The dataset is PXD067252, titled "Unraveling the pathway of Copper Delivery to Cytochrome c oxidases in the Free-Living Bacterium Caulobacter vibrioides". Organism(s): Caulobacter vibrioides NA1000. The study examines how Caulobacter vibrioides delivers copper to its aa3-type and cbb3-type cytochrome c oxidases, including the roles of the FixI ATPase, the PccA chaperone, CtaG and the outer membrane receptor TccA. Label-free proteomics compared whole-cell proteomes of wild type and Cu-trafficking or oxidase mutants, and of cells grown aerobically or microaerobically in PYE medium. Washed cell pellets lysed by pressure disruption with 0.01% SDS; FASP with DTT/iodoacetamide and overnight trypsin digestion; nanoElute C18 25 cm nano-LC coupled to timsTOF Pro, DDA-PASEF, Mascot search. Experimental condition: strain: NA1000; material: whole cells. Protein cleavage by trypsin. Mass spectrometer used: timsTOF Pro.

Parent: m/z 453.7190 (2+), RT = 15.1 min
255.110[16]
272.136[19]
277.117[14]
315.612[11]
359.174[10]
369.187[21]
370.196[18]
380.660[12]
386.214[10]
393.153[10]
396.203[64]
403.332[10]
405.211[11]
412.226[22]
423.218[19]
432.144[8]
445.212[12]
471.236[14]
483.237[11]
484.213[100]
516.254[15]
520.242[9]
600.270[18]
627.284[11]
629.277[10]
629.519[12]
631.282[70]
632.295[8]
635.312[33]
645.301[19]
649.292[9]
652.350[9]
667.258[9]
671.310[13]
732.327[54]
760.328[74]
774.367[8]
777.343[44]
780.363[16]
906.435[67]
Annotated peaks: b4 = 484.21, b6 = 760.33, b5 = 631.28, prec = 906.44, y6^2 = 396.20, a6 = 732.33, y5 = 635.31, b3 = 369.19, b2 = 272.14, y3 = 423.22, b2-17 = 255.11, internal RPDF = 516.25, internal FE = 277.12, prec-17^2 = 445.21, b6^2 = 380.66, y3-18 = 405.21, y4-18 = 520.24, y6-17 = 774.37
Sequences that fit:
1) DRPDFEK - confident, 99%
Precursor error: -0.9 ppm; Organism: Caulobacter vibrioides; Precursor neutral mass: 905.423 Da